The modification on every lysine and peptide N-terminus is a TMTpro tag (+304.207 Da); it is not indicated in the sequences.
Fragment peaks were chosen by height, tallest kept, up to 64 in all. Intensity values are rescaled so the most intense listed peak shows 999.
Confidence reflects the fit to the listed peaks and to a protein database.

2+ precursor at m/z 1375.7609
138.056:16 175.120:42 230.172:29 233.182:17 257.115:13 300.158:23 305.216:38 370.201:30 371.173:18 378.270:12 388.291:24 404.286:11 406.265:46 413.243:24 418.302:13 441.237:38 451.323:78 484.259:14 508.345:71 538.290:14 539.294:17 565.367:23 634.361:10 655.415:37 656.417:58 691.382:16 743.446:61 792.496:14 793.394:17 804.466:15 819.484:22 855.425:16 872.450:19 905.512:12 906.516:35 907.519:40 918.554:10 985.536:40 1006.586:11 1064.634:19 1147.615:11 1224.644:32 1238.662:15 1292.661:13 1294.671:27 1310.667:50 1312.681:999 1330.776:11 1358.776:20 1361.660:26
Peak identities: [(451.323, "y1"), (406.265, "b1"), (907.519, "y5"), (305.216, "whole tag"), (565.367, "y2"), (691.382, "b4"), (804.466, "b5"), (792.496, "y4"), (378.270, "a1"), (634.361, "b3")]
First choice: TPMGIILDALEQQEDNINK
Match probability: 0.90
Other contenders: none in contention
Modifications: only the fixed ones | Formula: C107[13C]14H202N26[15N]4O39S | Monoisotopic mass: 2749.4817 Da | Error: +9.3 ppm | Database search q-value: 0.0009 | Neutral mass: 2749.507 Da | Order not shown by the fragments: P2-M3, I6-E14, N16-I17

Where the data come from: organism=Mus musculus. Experimental condition: run type: fraction series; material: hippocampus; fraction: 8. The digestion used trypsin. Run on Orbitrap Exploris 480, fragmented with HCD.